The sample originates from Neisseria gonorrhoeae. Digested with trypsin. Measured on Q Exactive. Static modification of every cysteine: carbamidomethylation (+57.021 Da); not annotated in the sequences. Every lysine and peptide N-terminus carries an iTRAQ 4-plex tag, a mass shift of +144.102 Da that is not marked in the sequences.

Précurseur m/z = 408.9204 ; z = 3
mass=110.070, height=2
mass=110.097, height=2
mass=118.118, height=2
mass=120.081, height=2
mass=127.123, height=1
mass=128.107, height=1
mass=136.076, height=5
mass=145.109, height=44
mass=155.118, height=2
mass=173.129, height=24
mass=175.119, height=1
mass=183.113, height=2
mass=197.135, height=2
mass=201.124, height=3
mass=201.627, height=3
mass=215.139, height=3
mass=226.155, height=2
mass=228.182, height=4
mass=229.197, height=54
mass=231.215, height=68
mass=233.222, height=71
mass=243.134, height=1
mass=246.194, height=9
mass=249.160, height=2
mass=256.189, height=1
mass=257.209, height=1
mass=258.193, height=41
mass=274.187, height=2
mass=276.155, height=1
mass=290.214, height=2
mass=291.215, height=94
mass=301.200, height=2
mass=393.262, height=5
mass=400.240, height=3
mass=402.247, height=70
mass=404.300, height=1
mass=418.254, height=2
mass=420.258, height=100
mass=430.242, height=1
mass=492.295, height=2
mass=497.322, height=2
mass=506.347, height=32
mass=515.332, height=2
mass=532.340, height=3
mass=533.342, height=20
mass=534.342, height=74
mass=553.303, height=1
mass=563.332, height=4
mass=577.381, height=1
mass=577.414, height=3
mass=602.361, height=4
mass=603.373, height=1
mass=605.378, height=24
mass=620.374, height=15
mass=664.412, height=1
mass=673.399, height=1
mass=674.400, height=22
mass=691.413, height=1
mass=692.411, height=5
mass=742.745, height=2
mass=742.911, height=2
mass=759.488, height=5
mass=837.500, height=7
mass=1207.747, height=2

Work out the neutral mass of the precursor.
Neutral mass: 1223.739 Da; formula: (m/z − 1.00728) × 3.

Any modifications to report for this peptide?
None to report.

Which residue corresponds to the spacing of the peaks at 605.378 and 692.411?
Subtraction gives 87.033, which matches the residue mass of serine (S) (87.032).

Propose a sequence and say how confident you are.
IYLASLEK 99%

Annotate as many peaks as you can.
- imm Y, 136.076
- intact tag, 145.109
- internal-SL-CO, 173.129
- internal-SL-H2O, 183.113
- internal-SL, 201.124
- y2-H2O^2, 201.627
- internal-LE-CO, 215.139
- internal-LE, 243.134
- b1, 258.193
- y1-NH3, 274.187
- y1, 291.215
- a2, 393.262
- y2-H2O, 402.247
- y2, 420.258
- a3, 506.347
- y3-H2O, 515.332
- y3, 533.342
- b3, 534.342
- a4, 577.381
- y4-H2O, 602.361
- b4, 605.378
- y4, 620.374
- a5, 664.412
- y5-H2O, 673.399
- b5-H2O, 674.400
- y5, 691.413
- b5, 692.411

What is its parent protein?
N-acetyllactosaminide alpha-2,3-sialyltransferase (lst, P72074), residues 138 to 145 (other genes whose proteins hold it: 1).

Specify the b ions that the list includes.
b1, b3, b4 and b5.